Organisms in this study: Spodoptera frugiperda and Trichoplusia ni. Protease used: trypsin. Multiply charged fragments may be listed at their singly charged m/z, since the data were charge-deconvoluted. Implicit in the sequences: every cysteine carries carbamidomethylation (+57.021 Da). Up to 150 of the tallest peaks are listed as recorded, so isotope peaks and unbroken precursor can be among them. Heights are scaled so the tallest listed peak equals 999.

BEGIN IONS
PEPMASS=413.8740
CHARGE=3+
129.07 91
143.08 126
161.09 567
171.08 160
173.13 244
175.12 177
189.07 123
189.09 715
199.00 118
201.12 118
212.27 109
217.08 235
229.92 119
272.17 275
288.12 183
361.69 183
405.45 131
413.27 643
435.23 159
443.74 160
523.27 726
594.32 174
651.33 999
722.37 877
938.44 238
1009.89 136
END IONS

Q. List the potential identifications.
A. TSLSEAGAGGHPR [99%]

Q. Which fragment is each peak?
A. 175.12 = y1 +R | 272.17 = y2 +P | 523.27 = y5 +GGH | 651.33 = y7 +GA | 722.37 = y8 +A | 361.69 = y8++ | 938.44 = y10 +SE | 189.09 = b2 +TS | 171.08 = b2-H2O | 161.09 = a2 | 129.07 = int. AG | 217.08 = int. SE | 288.12 = int. SEA

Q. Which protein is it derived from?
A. LOW QUALITY PROTEIN: nuclear pore complex protein Nup205 (LOC113493667, A0A7E5VGK5, Trichoplusia ni), residues 1010 to 1022.